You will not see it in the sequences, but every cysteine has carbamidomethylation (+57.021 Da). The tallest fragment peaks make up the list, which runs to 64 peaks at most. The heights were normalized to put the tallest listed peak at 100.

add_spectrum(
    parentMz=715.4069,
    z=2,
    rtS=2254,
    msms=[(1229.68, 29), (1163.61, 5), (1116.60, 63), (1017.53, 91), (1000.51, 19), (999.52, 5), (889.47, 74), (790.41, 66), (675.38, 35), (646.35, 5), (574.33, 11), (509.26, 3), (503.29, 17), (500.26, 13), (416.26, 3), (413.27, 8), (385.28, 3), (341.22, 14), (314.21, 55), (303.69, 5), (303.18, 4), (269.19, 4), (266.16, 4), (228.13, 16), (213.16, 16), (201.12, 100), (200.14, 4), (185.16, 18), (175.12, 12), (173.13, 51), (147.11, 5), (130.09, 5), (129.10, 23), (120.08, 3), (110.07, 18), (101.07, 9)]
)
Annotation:
| m/z | ion |
|---|---|
| 416.26 | y4 |
| 503.29 | y5 |
| 574.33 | y6 |
| 675.38 | y7 |
| 790.41 | y8 |
| 889.47 | y9 |
| 1017.53 | y10 |
| 1116.60 | y11 |
| 1229.68 | y12 |
| 201.12 | b2 |
| 314.21 | b3 |
| 413.27 | b4 |
| 999.52 | y10-H2O |
| 1000.51 | y10-NH3 |
| 173.13 | a2 |
| 385.28 | a4 |
| 101.07 | imm(Q) |
Interpretation: TVIVQVDTASLQGV - 99%
Elemental formula: C62H108N16O22
Theoretical neutral mass: 1428.7824 Da
Precursor error: +11.8 ppm
Bonds covered: 9 of 13
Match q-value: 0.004
Observed mass: 1428.799 Da

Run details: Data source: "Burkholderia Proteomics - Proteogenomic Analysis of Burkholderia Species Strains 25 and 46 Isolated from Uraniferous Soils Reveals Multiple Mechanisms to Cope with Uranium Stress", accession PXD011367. Species of origin: Burkholderia sp. H5.7(2011). Recorded for this sample: strain: SRS-46; genome: SAMN08567954; material: cells; treatment: uranyl nitrate; dose: 1000 µM uranium; time: 1 day; medium: 4 M medium with 0.04% yeast extract. Digestion was done with trypsin. Analysis was carried out on Q Exactive.